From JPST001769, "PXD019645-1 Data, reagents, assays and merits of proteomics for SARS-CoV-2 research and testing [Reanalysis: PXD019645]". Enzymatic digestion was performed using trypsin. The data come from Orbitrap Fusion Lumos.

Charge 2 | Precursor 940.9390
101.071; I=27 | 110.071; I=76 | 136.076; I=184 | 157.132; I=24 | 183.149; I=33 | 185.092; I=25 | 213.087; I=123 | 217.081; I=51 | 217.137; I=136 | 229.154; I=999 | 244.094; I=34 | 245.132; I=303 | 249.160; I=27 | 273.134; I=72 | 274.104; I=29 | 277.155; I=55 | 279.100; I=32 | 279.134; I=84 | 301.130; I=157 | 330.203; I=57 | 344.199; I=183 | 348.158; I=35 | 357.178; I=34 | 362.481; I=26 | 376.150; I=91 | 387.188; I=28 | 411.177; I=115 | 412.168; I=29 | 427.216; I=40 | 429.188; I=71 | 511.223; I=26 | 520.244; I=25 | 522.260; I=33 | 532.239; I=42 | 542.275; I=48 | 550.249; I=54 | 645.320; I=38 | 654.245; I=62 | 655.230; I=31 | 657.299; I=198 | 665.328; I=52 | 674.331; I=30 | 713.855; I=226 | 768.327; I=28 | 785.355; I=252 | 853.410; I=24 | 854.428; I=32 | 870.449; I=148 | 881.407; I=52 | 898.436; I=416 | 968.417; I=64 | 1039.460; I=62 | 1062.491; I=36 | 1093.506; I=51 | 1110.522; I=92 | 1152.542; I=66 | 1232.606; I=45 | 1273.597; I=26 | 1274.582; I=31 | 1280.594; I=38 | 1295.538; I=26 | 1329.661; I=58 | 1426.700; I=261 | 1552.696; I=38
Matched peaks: 229.15 -> y_2+ +PL, 330.20 -> y_3+ +T, 301.13 -> b_2+ +HY, 429.19 -> b_3+ +Q, 542.28 -> b_4+ +L, 657.30 -> b_5+ +D, 785.36 -> b_6+ +Q, 898.44 -> b_7+ +L, 1110.52 -> b_9+ +PD, 1273.60 -> b_10+ +Y, 427.22 -> y_4-H2O+, 411.18 -> b_3-H2O+, 412.17 -> b_3-NH3+, 768.33 -> b_6-NH3+, 881.41 -> b_7-NH3+, 1093.51 -> b_9-NH3+, 273.13 -> a_2+, 870.45 -> a_7+, 185.09 -> int(PD-CO), 213.09 -> int(PD), 217.08 -> int(DT), 244.09 -> int(DQ), 279.10 -> int(DY), 357.18 -> int(QLD), 376.15 -> int(PDY), 520.24 -> int(YQLD), 654.25 -> int(PDYYD), 101.07 -> immonium Q, 110.07 -> immonium H, 136.08 -> immonium Y
First choice: HYQLDQLPDYYDTPL
Confidence: 99%
Mods: none | Theoretical neutral mass: 1879.8628 Da | Explained intensity: 61% | Bonds covered: 10 of 14 | Precursor neutral mass: 1879.863 Da | Order not shown by the fragments: H1-Y2, P8-D9, Y11-D12, P14-L15